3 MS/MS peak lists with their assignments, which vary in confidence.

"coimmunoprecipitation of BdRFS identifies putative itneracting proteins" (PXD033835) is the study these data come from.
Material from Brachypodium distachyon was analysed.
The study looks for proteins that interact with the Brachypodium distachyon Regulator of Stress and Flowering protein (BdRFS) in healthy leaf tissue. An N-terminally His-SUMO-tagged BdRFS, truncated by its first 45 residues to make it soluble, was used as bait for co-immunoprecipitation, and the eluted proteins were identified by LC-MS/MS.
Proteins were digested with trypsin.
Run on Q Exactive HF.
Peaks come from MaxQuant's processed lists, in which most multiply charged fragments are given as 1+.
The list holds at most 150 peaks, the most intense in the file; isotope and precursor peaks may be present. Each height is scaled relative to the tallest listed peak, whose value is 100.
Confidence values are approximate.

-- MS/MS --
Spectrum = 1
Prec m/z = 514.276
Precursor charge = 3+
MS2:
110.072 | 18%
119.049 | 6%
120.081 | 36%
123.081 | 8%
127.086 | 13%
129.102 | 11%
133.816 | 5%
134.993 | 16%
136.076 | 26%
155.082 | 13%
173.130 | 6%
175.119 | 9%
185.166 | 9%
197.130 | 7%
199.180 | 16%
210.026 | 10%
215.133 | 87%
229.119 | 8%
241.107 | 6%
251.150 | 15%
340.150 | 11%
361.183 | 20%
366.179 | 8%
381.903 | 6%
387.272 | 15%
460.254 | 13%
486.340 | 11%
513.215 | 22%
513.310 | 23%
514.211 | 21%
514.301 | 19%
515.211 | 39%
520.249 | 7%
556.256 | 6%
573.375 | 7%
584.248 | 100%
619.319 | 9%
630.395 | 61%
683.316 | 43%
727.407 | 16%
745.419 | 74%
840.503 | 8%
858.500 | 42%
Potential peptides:
1. HLDM[Oxidation]AVLDGSVVRL | confident
Cleavages seen: 9 of 13; Source protein: Uncharacterized protein (LOC100827723, I1IQE0); Measured neutral mass: 1539.806 Da
Assignments: b5 584.248 | y7 745.419 | y6 630.395 | b6 683.316 | y8 858.500 | imm H 110.072 | y7-H2O 727.407 | y3 387.272 | b2 251.150 | y4 486.340 | b6-CH4SO 619.319 | y8-H2O 840.503 | internal-LD 229.119 | b3 366.179 | b5-CH4SO 520.249 | y5 573.375 | a5 556.256

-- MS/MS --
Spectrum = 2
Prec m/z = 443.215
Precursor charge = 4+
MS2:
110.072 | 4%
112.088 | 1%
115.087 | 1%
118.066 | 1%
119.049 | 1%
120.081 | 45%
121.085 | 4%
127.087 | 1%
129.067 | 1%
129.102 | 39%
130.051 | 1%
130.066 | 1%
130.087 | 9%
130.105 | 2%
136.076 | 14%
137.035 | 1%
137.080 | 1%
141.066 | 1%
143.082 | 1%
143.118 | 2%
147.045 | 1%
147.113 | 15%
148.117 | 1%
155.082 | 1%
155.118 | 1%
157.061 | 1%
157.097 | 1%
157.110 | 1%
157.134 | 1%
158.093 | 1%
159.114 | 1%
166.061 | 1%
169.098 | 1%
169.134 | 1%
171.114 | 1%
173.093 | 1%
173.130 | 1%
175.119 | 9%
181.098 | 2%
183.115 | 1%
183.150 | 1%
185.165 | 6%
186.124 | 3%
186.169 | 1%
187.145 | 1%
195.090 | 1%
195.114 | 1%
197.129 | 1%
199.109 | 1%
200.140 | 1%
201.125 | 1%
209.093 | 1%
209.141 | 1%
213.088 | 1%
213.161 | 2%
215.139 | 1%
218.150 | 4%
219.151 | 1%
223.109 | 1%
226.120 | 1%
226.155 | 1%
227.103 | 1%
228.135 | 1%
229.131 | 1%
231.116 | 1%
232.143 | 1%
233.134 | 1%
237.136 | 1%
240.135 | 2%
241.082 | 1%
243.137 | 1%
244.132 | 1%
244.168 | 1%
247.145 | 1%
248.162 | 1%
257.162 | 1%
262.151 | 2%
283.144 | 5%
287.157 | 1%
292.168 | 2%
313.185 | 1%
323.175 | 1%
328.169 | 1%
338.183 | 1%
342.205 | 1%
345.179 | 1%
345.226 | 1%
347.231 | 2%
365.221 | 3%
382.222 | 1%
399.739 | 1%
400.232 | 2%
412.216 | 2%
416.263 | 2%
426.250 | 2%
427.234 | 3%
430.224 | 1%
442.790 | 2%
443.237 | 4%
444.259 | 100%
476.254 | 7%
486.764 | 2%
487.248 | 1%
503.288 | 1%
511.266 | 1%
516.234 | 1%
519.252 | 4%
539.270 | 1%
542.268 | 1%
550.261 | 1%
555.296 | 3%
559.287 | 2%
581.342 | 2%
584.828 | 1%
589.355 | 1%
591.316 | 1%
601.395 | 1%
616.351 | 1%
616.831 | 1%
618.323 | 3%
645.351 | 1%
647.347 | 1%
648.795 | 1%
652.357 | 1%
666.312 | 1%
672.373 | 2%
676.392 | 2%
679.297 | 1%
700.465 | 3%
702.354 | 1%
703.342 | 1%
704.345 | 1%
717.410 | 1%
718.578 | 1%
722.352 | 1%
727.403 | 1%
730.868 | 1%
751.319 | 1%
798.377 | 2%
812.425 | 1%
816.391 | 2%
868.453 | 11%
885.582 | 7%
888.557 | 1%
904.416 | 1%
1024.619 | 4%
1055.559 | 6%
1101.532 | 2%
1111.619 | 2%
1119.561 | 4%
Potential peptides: no confident match
Measured neutral mass: 1768.831 Da

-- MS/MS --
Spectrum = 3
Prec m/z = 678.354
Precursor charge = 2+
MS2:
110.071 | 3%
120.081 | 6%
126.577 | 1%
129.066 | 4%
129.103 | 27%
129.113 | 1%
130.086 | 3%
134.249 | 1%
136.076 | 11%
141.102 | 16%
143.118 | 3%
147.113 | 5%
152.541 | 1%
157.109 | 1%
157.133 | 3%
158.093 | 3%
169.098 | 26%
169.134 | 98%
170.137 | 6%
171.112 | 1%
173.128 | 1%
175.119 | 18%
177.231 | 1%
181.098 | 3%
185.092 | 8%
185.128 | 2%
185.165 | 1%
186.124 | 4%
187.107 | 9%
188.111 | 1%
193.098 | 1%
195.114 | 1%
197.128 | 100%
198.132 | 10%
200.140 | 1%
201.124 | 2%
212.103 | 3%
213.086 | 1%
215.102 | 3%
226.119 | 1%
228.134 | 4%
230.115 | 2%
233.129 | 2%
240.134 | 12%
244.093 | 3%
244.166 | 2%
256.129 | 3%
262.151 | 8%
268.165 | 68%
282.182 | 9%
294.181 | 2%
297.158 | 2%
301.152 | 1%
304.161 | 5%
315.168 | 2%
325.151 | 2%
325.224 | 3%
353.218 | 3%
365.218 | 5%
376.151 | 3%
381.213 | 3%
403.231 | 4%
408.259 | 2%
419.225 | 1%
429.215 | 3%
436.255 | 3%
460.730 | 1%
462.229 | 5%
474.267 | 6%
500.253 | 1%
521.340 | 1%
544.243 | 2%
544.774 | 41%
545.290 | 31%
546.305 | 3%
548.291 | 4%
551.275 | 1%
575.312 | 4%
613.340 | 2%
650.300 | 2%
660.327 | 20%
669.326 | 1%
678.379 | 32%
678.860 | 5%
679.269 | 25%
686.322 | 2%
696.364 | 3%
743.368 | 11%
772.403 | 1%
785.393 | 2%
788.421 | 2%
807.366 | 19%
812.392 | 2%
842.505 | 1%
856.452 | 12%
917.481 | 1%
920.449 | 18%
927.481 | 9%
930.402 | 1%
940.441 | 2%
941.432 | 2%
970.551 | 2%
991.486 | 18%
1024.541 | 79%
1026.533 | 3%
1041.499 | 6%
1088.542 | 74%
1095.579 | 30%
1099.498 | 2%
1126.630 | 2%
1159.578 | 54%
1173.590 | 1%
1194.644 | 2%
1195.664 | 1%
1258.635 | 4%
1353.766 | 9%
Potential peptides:
1. PVAPALM[Oxidation]DAAVER | confident
Cleavages seen: 11 of 12; Source protein: Carbonic anhydrase (LOC100834303, A0A0Q3ISW1); Measured neutral mass: 1354.693 Da
Assignments: b2 197.128 | a2 169.134 | y10-CH4SO 1024.541 | y10 1088.542 | b3 268.165 | y11 1159.578 | y10++ 544.774 | y11-CH4SO 1095.579 | internal-AP 169.098 | y6 660.327 | y7 807.366 | y1 175.119 | y8 920.449 | y9 991.486 | internal-AP-CO 141.102 | internal-APA 240.134 | y8-CH4SO 856.452 | y7-CH4SO 743.368 | b2 isotope 198.132 | internal-PAL 282.182 | y4 474.267 | a2 isotope 170.137 | b4 365.218 | y2 304.161 | y12 1258.635 | y3 403.231 | b5 436.255 | internal-LM[Oxidation]D 376.151 | y1-NH3 158.093 | internal-PALM[Oxidation] 429.215 | internal-AL-CO 157.133 | internal-APAL 353.218 | internal-VA-CO 143.118 | internal-PALM[Oxidation]D 544.243 | internal-AL 185.128 | y12-CH4SO 1194.644 | a5 408.259 | y8++ 460.730 | imm R 129.113 | internal-VA 171.112 | y1-H2O 157.109